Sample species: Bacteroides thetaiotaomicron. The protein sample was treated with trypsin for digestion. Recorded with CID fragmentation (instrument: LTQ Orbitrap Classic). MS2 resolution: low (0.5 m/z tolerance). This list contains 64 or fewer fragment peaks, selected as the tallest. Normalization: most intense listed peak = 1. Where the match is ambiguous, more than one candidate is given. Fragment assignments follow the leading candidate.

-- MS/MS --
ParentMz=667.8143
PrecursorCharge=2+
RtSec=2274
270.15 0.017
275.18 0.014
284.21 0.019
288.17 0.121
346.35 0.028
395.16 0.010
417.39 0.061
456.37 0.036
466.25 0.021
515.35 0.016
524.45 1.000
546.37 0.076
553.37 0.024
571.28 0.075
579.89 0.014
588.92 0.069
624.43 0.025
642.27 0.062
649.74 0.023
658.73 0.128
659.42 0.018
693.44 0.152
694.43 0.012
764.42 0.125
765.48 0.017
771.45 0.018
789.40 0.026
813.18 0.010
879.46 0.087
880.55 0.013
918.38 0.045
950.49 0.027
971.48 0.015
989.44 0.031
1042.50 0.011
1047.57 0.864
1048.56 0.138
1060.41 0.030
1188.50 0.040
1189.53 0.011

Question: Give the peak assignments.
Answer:
275.18	y2
346.35	y3
417.39	y4
546.37	y5
693.44	y6
764.42	y7
879.46	y8
950.49	y9
1047.57	y10
524.45	y10^2+
588.92	y11^2+
288.17	b3
456.37	b5
571.28	b6
642.27	b7
789.40	b8
918.38	b9
989.44	b10
1060.41	b11
1188.50	b12
270.15	b3-H2O
553.37	b6-H2O
624.43	b7-H2O
971.48	b10-H2O
1042.50	b11-H2O
658.73	precursor-H2O^2+
694.43	y6 iso1
765.48	y7 iso1
880.55	y8 iso1
1048.56	y10 iso1
1189.53	b12 iso1

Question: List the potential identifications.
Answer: TGEPADAFEAAQK
Estimated confidence: near certain, 99%